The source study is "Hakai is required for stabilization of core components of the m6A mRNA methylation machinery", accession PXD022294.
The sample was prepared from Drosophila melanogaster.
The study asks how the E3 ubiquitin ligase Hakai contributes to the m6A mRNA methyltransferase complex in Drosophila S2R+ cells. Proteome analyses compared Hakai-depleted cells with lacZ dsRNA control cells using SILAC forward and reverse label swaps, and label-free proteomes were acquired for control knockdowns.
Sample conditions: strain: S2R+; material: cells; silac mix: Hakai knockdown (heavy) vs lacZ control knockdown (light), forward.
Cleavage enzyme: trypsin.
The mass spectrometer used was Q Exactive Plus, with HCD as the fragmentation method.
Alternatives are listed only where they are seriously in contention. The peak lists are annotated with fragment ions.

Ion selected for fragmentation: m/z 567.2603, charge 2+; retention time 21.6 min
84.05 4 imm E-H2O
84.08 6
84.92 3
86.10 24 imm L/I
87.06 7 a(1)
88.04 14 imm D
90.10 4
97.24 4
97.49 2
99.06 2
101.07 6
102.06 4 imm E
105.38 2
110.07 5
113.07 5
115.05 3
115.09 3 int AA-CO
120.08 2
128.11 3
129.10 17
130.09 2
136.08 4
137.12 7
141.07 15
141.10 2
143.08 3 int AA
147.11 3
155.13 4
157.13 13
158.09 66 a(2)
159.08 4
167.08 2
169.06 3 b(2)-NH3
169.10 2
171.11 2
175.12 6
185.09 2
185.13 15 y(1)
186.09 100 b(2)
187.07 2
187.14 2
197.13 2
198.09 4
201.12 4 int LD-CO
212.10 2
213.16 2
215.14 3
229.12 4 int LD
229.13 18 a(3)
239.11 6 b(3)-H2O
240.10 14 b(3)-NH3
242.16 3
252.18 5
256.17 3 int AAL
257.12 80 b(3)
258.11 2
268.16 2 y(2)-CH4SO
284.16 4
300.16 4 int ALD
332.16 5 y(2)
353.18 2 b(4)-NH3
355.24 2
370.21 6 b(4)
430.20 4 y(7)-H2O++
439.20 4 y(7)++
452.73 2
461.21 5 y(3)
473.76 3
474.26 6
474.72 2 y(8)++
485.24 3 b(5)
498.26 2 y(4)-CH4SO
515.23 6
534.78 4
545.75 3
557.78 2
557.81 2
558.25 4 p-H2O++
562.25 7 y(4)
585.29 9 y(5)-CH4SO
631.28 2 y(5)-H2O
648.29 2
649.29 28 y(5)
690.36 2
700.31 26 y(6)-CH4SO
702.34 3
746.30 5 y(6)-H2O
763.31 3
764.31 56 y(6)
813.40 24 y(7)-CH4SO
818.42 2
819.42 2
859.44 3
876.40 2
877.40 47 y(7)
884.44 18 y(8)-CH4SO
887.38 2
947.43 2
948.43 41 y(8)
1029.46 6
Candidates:
  NAALDSTEM[Oxidation]R[Label:13C(6)15N(4)] - high, 99%
Elemental formula: C37[13C]6H74N10[15N]4O19S
Monoisotopic mass: 1132.5058 Da
Error: +0.2 ppm
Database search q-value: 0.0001
Observed mass: 1132.506 Da
Order taken from the database: N1-A2